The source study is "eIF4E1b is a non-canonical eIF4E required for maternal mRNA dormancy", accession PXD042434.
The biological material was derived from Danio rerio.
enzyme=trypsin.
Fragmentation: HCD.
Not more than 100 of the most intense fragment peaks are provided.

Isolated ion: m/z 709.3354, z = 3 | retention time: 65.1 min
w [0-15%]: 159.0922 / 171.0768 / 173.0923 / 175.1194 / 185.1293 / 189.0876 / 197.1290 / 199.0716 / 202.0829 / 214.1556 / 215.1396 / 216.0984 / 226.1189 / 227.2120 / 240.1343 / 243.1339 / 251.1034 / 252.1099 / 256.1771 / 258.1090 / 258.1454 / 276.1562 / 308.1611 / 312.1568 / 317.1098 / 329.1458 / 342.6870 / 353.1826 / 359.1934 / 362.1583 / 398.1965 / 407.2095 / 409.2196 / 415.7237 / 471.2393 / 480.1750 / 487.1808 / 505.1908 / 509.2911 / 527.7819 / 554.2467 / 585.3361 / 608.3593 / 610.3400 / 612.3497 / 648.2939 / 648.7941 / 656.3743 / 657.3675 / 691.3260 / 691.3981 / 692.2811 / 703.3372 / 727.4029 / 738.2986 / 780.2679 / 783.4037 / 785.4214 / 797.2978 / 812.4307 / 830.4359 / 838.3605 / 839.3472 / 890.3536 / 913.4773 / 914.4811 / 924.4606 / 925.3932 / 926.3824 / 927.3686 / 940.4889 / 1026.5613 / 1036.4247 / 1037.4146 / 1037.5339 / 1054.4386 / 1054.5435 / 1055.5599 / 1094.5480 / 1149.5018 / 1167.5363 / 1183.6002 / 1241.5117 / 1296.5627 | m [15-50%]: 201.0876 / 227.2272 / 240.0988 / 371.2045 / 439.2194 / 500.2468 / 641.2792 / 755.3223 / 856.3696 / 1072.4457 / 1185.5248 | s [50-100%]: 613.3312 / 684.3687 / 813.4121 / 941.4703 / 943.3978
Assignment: RVN(deam)EIAEQLESTNSDYEK
Certainty: 0.99
Mods: deamidation on N3
Elemental formula: C88H140N24O37
Theoretical neutral mass: 2124.9811 Da
Precursor mass error: +1.5 ppm
Share of listed intensity explained: 81%
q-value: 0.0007
Source protein: 60 kDa heat shock protein, mitochondrial (hspd1, Q803B0)
Location: 370-387
Organism: Danio rerio
Observed mass: 2124.984 Da
Peak annotations: 276.1562 is y(2); 439.2194 is y(3); 554.2467 is y(4); 641.2792 is y(5); 755.3223 is y(6); 856.3696 is y(7); 943.3978 is y(8); 1072.4457 is y(9); 1185.5248 is y(10); 256.1771 is b(2); 371.2045 is b(3); 500.2468 is b(4); 613.3312 is b(5); 684.3687 is b(6); 342.6870 is b(6)^2; 813.4121 is b(7); 407.2095 is b(7)^2; 941.4703 is b(8); 471.2393 is b(8)^2; 527.7819 is b(9)^2; 1183.6002 is b(10); 258.1454 is y(2)-18; 738.2986 is y(6)-17; 838.3605 is y(7)-18; 839.3472 is y(7)-17; 925.3932 is y(8)-18; 926.3824 is y(8)-17; 1054.4386 is y(9)-18; 1296.5627 is y(11)-17; 648.2939 is y(11)-18^2; 1037.5339 is b(9)-17; 585.3361 is a(5); 656.3743 is a(6); 785.4214 is a(7); 913.4773 is a(8); 703.3372 is precursor-18^3; 171.0768 is int. ST-18; 173.0923 is int. AE-28; 185.1293 is int. IA; 189.0876 is int. ST; 201.0876 is int. AE; 202.0829 is int. NS; 215.1396 is int. EI-28; 216.0984 is int. TN; 240.0988 is int. EQ-18; 243.1339 is int. EI; 258.1090 is int. EQ; 317.1098 is int. NSD; 329.1458 is int. AEQ; 480.1750 is int. NSDY; 648.7941 is y(11)-18^2 iso1; 914.4811 is a(8) iso1